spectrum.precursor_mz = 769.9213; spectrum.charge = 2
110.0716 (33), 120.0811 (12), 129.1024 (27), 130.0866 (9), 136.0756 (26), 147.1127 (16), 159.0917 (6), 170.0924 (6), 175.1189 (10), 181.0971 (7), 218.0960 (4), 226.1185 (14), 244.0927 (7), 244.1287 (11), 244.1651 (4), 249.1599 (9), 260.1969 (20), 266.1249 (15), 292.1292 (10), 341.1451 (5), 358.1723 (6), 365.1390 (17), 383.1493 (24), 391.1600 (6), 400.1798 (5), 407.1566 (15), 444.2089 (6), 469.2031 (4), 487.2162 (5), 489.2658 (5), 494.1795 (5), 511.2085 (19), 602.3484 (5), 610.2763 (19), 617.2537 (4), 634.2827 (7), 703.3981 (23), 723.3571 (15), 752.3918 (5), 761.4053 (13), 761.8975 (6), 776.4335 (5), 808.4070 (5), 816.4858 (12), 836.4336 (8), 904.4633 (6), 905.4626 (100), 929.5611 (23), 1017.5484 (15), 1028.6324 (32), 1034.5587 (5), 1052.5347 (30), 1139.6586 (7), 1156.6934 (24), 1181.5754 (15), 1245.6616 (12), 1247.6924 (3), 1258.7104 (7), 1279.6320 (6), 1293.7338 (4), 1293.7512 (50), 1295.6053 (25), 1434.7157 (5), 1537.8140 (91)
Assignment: NMHQVLITLNDLK 99%
Modified residues: none
Formula: C67H115N19O20S
Precursor mass error: -0.4 ppm
Source protein: Apple domain-containing protein (NEMVEDRAFT_v1g244226, A7SC13)
Organism: Nematostella vectensis
Neutral mass: 1537.828 Da
Annotation:
110.0716 (33) (H immonium), 120.0811 (12) (n/a), 129.1024 (27) (y1-H2O+), 130.0866 (9) (y1-NH3+), 136.0756 (26) (n/a), 147.1127 (16) (y1+), 159.0917 (6) (n/a), 170.0924 (6) (n/a), 175.1189 (10) (n/a), 181.0971 (7) (n/a), 218.0960 (4) (a2+), 226.1185 (14) (n/a), 244.0927 (7) (n/a), 244.1287 (11) (n/a), 244.1651 (4) (n/a), 249.1599 (9) (n/a), 260.1969 (20) (y2+), 266.1249 (15) (int HQ), 292.1292 (10) (n/a), 341.1451 (5) (n/a), 358.1723 (6) (n/a), 365.1390 (17) (b3-H2O+), 383.1493 (24) (b3+), 391.1600 (6) (n/a), 400.1798 (5) (n/a), 407.1566 (15) (n/a), 444.2089 (6) (int TLND), 469.2031 (4) (n/a), 487.2162 (5) (n/a), 489.2658 (5) (y4+), 494.1795 (5) (b4-NH3+), 511.2085 (19) (b4+), 602.3484 (5) (y5+), 610.2763 (19) (b5+), 617.2537 (4) (n/a), 634.2827 (7) (n/a), 703.3981 (23) (y6+), 723.3571 (15) (b6+), 752.3918 (5) (n/a), 761.4053 (13) (precursor-NH3++), 761.8975 (6) (n/a), 776.4335 (5) (n/a), 808.4070 (5) (n/a), 816.4858 (12) (y7+), 836.4336 (8) (n/a), 904.4633 (6) (n/a), 905.4626 (100) (n/a), 929.5611 (23) (y8+), 1017.5484 (15) (n/a), 1028.6324 (32) (y9+), 1034.5587 (5) (n/a), 1052.5347 (30) (n/a), 1139.6586 (7) (y10-NH3+), 1156.6934 (24) (y10+), 1181.5754 (15) (n/a), 1245.6616 (12) (n/a), 1247.6924 (3) (n/a), 1258.7104 (7) (n/a), 1279.6320 (6) (n/a), 1293.7338 (4) (n/a), 1293.7512 (50) (y11+), 1295.6053 (25) (n/a), 1434.7157 (5) (n/a), 1537.8140 (91) (n/a)

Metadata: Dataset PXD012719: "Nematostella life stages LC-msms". Biological source: Nematostella vectensis. Proteins were proteolysed with trypsin. These spectra were measured on Q Exactive. Processing: isotope clusters collapsed and converted to charge 1; other peaks left as measured.